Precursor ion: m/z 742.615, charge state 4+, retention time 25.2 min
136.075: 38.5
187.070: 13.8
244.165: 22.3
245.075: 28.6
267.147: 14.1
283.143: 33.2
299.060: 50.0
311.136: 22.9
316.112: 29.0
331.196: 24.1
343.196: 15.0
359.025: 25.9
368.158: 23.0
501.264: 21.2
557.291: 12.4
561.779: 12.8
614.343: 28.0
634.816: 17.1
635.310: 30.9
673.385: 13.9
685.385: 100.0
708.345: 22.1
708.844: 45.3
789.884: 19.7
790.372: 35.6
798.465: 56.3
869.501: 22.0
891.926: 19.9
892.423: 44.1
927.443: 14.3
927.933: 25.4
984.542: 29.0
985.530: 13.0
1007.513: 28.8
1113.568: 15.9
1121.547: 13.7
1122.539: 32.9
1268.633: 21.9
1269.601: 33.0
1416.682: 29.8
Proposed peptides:
* KSADVLALADEAGFYFFN(deam)GNYKVDSPK | 95%
Protein: ADAMTS-like protein 2 (Adamtsl2, Q7TSK7) | Location: 249-275 | Taxon: Mus musculus | Order taken from the database: K1-V5, G13-F14, G19-Y21, K22-D24, P26-K27
What each peak is: 685.39 = b7, 798.47 = b8, 708.84 = y12++, 892.42 = y15++, 136.08 = immonium Y, 790.37 = y13++, 283.14 = int FY-CO, 1269.60 = y11, 1122.54 = y10, 635.31 = y11++, 1416.68 = y12, 984.54 = b10, 316.11 = int ADE, 1007.51 = y9, 245.08 = int DE, 614.34 = b6, 927.93 = y16++, 331.20 = y3, 368.16 = int GFY, 311.14 = int FY, 244.17 = y2, 869.50 = b9, 501.26 = b5, 1113.57 = b11, 343.20 = b7++, 673.39 = y6, 187.07 = int AD, 561.78 = y10++, 557.29 = b11++

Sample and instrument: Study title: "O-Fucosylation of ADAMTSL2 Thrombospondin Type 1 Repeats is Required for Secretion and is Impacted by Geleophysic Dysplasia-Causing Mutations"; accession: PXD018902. The sample was obtained from Mus musculus. Recorded for this sample: strain: HEK293T (expression host); material: purified recombinant ADAMTSL2-Myc-6xHis protein. Peptides were produced with trypsin as the protease. Fragmentation was carried out by HCD, with Q Exactive as the instrument.